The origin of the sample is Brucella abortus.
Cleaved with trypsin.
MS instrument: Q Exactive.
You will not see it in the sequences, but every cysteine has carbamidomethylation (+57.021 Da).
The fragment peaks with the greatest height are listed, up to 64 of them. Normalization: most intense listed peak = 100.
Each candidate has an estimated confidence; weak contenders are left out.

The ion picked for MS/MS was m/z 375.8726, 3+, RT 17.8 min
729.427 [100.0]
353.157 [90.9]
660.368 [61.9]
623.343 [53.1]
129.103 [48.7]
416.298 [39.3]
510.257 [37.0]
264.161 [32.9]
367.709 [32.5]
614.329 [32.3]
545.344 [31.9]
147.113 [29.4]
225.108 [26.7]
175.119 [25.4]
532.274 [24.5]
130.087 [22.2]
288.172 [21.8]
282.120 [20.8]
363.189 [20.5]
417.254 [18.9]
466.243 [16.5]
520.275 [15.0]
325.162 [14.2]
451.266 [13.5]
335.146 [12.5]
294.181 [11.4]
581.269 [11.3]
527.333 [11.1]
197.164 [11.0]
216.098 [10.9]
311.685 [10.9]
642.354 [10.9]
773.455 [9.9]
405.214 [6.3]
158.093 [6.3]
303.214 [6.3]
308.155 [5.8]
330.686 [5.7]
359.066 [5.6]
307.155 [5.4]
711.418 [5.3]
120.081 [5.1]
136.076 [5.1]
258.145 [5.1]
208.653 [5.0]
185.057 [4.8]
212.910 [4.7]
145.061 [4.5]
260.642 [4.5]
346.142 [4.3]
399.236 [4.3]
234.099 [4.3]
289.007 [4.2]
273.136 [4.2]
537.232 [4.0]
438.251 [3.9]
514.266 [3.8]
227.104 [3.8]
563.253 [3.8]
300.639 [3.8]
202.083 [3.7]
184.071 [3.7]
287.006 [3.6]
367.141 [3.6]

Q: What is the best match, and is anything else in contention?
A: HSGALDEIRK 0.99

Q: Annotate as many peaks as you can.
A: 129.103 (y1-H2O+) | 130.087 (y1-NH3+) | 147.113 (y1+) | 208.653 (y3++) | 216.098 (int. SGA) | 282.120 (b3+) | 303.214 (y2+) | 325.162 (a4+) | 330.686 (y5++) | 335.146 (b4-H2O+) | 353.157 (b4+) | 399.236 (int. EIR) | 416.298 (y3+) | 451.266 (y8++) | 466.243 (b5+) | 514.266 (int. DEIR) | 527.333 (y4-H2O+) | 545.344 (y4+) | 563.253 (b6-H2O+) | 581.269 (b6+) | 642.354 (y5-H2O+) | 660.368 (y5+) | 773.455 (y6+)

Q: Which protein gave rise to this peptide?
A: Phosphate ABC transporter, phosphate-binding protein (BruAb1_2113, Q57AC5), residues 193 to 202.

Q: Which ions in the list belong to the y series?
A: y1, y2, y3, y4, y5, y6 and y8.

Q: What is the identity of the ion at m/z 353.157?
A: Assignment for m/z 353.157: b4+, i.e. the first 4 residues (HSGA), charge 1+.